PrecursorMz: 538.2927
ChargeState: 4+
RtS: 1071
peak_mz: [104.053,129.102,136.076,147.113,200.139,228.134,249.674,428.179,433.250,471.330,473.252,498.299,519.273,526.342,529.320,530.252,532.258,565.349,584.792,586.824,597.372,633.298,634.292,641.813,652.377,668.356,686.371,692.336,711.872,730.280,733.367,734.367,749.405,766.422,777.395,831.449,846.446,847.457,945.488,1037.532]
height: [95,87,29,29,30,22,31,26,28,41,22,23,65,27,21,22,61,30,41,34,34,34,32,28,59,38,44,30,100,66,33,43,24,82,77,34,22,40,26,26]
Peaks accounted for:
104.053  imm M
129.102  y1-H2O+
136.076  imm Y
147.113  y1+
471.330  y4+
473.252  internal GKTW
526.342  b5+
586.824  y10++
597.372  b6+
668.356  y11++
711.872  y12++
777.395  y13++
Call: IKGQVAMSYDNGKTWPVKK
Estimated confidence: high
Could also be: n/a
PTMs: none
Intensity explained: 37%
Bond coverage: 7 of 18
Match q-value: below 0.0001
Protein: exo-alpha-sialidase (Amuc_0625, B2UPI5)
Residues: 339-357
Looks chimeric with: QTTNMGDVNSYVRK [z=3] - y4+ 565.349, y5+ 652.377, y6+ 766.422, y9+ 1037.532

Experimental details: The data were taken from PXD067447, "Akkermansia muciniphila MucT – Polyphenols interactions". Sample organism: Akkermansia muciniphila ATCC BAA-835. Sample conditions: strain: MucT (ATCC BAA-835); material: cells; medium: basal medium; treatment: vehicle control; time: 12 h. Proteins were digested with trypsin. For these measurements the instrument was Orbitrap Exploris 480 and fragmentation was done by HCD.